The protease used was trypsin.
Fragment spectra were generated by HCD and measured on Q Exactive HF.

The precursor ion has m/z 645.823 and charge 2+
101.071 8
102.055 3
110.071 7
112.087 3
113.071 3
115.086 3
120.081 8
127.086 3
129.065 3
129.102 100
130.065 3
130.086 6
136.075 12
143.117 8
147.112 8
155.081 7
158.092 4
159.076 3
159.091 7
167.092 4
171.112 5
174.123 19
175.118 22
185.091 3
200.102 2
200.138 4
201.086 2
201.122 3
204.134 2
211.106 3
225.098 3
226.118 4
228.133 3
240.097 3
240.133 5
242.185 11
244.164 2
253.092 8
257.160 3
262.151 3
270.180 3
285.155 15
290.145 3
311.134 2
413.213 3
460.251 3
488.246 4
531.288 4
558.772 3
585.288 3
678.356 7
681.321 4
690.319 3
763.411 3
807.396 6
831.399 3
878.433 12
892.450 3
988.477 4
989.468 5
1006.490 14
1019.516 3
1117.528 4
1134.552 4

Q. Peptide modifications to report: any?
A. Yes, the following: carbamidomethylation on the N-terminus.

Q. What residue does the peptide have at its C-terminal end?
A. Arginine, R.

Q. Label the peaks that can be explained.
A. 101.071 = imm Q, 102.055 = imm E, 112.087 = imm R-NH3, 120.081 = imm F, 129.102 = a1+, 143.117 = internal-AV-CO, 158.092 = y1-NH3+, 171.112 = internal-AV, 175.118 = y1+, 200.102 = internal-QA, 201.086 = internal-AE, 257.160 = a2+, 285.155 = b2+, 290.145 = y2+, 413.213 = b3+, 460.251 = y4+, 531.288 = y5+, 558.772 = y10-H2O++, 678.356 = y6+, 807.396 = y7+, 831.399 = b7+, 878.433 = y8+, 988.477 = y9-H2O+, 989.468 = y9-NH3+, 1006.490 = y9+, 1117.528 = y10-NH3+, 1134.552 = y10+

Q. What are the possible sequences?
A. [Carbamidomethyl]-VQQAEFAAVDR (confidence 85%); other (confidence 15%)

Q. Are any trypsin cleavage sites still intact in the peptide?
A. Missed cleavages: none.

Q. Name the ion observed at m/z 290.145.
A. The ion y2+ gives the peak at m/z 290.145; it corresponds to the last 2 residues (DR), charge 1+.

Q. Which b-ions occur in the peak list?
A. b2, b3 and b7.

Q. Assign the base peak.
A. For m/z 129.102, the assignment is a1+: the first residue (V), charge 1+, minus CO.